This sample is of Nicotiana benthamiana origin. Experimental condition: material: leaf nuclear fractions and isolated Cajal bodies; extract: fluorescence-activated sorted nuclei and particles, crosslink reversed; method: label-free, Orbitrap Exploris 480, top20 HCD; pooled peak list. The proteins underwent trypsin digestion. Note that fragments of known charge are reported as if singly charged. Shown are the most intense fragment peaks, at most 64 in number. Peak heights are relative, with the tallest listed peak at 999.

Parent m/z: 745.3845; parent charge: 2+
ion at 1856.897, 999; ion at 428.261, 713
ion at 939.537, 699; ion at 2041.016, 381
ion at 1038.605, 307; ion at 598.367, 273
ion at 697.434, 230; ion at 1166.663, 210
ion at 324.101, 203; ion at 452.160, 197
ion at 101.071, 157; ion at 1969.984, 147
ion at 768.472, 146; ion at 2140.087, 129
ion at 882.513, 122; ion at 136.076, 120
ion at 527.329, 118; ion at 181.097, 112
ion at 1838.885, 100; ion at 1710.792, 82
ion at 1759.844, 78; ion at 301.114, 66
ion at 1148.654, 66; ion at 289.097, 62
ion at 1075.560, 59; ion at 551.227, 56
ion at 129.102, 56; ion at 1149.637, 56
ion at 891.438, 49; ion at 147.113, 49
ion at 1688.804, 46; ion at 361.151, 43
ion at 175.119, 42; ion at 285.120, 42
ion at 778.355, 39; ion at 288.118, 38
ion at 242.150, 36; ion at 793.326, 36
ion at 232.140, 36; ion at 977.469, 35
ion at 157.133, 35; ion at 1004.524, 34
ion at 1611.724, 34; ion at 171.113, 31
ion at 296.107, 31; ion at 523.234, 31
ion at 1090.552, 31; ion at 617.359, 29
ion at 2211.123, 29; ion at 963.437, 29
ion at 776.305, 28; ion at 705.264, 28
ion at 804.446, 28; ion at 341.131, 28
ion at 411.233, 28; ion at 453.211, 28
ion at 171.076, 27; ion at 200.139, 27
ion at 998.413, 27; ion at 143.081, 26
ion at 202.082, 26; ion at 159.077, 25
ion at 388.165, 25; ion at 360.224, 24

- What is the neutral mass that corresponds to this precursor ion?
  Applying (m/z − 1.00728) × 2 yields 1488.754 Da.

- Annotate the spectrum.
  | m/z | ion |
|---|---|
| 101.071 | imm Q |
| 136.076 | imm Y |
| 171.113 | AV internal |
| 175.119 | y1 |
| 232.140 | y2 |
| 242.150 | AVA internal |
| 289.097 | C[+57.0215]Q internal |
| 296.107 | a2 |
| 324.101 | b2 |
| 388.165 | C[+57.0215]QV internal |
| 411.233 | y4-NH3 |
| 428.261 | y4 |
| 452.160 | b3 |
| 523.234 | a4 |
| 527.329 | y5 |
| 551.227 | b4 |
| 598.367 | y6 |
| 697.434 | y7 |
| 705.264 | b6-NH3 |
| 768.472 | y8 |
| 776.305 | b7-NH3 |
| 793.326 | b7 |
| 882.513 | y9 |
| 939.537 | y10 |
| 963.437 | b9 |
| 1038.605 | y11 |
| 1149.637 | y12-NH3 |
| 1166.663 | y12 |

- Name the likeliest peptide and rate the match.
  YC[+57.0215]QVGNAVAVPVGR - very strong

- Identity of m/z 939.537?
  Assignment for m/z 939.537: y10, i.e. the last 10 residues (GNAVAVPVGR), charge 1+.

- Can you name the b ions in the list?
  b2, b3, b4, b7 and b9.